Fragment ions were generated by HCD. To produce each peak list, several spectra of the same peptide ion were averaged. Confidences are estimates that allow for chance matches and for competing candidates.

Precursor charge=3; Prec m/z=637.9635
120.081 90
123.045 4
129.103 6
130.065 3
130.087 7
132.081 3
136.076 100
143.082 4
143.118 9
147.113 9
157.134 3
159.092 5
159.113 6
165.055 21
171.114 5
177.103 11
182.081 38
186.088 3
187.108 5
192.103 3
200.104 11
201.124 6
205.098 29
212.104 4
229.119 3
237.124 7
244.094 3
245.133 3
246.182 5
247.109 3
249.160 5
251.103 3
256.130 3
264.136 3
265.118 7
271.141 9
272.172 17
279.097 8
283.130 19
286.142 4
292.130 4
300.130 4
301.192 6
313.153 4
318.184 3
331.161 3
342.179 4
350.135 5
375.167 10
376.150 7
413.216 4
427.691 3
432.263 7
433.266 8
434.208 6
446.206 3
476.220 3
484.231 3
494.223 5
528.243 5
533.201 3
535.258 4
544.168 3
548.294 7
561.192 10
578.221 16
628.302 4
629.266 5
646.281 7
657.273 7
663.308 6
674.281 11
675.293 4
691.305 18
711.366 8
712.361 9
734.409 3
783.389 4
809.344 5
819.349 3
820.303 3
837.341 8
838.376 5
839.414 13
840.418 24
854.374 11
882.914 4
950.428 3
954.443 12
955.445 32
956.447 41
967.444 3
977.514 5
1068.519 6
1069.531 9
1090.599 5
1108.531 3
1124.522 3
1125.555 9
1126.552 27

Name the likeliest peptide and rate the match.
#1 YDANNIYLAAQYTQTY, very high

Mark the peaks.
136.076 (immonium Y), 182.081 (y1), 251.103 (a2), 265.118 (y2-H2O), 271.141 (internal AAQ), 279.097 (b2), 283.130 (y2), 300.130 (internal ANN), 313.153 (internal TQT-H2O), 331.161 (internal TQT), 342.179 (internal NNI), 350.135 (b3), 413.216 (internal ANNI), 434.208 (internal AAQY), 494.223 (y4-H2O), 561.192 (b5-NH3), 578.221 (b5), 663.308 (a6), 674.281 (b6-NH3), 675.293 (y5), 691.305 (b6), 837.341 (b7-NH3), 854.374 (b7), 950.428 (b8-NH3), 956.447 (parent²⁺), 967.444 (b8)

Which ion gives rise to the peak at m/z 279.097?
Identity of m/z 279.097: b2 - the first 2 residues (YD), charge 1+.

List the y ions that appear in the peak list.
y1, y2 and y5.